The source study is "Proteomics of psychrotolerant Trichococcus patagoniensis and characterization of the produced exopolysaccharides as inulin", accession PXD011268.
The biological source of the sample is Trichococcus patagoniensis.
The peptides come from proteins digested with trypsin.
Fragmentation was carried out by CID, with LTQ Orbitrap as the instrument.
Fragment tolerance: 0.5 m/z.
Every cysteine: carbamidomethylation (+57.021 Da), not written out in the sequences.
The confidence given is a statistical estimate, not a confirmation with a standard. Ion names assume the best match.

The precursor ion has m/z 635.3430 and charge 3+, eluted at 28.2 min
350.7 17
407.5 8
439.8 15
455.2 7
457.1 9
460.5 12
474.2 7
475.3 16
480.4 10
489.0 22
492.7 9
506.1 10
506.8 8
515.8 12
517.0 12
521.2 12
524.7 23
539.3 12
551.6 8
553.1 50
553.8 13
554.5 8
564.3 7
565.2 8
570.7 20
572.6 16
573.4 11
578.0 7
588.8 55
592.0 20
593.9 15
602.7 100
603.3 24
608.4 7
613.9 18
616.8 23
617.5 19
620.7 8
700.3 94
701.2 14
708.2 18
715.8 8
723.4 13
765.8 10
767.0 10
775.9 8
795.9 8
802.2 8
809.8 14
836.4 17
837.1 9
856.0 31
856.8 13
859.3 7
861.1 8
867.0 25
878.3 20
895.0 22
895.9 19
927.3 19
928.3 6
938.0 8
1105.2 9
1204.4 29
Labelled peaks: 474.2 (y_4), 603.3 (y_5), 700.3 (y_6), 927.3 (y_9), 564.3 (y_15+++), 455.2 (b_4), 878.3 (b_7), 439.8 (b_7++), 524.7 (b_9++), 553.1 (b_10++), 1204.4 (b_11), 602.7 (b_11++), 715.8 (b_13++), 457.1 (y_4-NH3), 515.8 (b_9-H2O++), 593.9 (b_11-H2O++), 701.2 (y_6 13C), 928.3 (y_9 13C)
Hits:
1) RGKIM(ox)FEVAGVPEEVAR: very high, 99%
PTMs: oxidation on M5
Chemical formula: C83H138N24O25S
Share of listed intensity explained: 42%
Bonds covered: 9 of 16
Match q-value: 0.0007
Protein: Large ribosomal subunit protein uL16 (rplP, A0A2T5IP78)
Position in protein: 99-115